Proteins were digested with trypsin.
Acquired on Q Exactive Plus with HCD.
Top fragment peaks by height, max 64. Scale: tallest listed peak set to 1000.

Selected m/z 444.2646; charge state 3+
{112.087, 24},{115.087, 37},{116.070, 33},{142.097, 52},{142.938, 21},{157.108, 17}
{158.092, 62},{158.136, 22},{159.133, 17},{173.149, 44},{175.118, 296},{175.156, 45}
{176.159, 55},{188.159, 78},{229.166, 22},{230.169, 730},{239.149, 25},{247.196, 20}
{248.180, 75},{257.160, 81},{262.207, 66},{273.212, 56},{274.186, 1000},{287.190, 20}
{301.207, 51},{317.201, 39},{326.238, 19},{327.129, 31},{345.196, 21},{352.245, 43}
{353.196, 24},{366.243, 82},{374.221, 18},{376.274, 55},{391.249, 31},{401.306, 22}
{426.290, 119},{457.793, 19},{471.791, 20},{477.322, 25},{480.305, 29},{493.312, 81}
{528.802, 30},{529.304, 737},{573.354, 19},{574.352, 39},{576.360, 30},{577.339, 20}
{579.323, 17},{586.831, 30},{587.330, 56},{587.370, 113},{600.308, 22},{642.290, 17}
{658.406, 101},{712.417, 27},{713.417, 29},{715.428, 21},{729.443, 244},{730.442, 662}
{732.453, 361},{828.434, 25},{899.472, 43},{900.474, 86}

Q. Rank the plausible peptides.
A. [+229.1629]-SGK[+229.1629]PGGDVR, firm

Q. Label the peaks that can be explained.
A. 112.087 immonium R-17; 157.108 y1-18; 158.092 y1-17; 175.118 y1; 230.169 cleaved tag; 257.160 y2-17; 274.186 y2; 317.201 b1; 327.129 int PGGD; 366.243 b3^2; 374.221 b2; 471.791 b6^2; 529.304 b7^2; 600.308 y6

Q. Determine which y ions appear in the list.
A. y1, y2 and y6.

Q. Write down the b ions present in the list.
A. b1, b2, b3, b6 and b7.

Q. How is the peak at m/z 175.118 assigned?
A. The peak at m/z 175.118 comes from y1, that is, the last residue (R), charge 1+.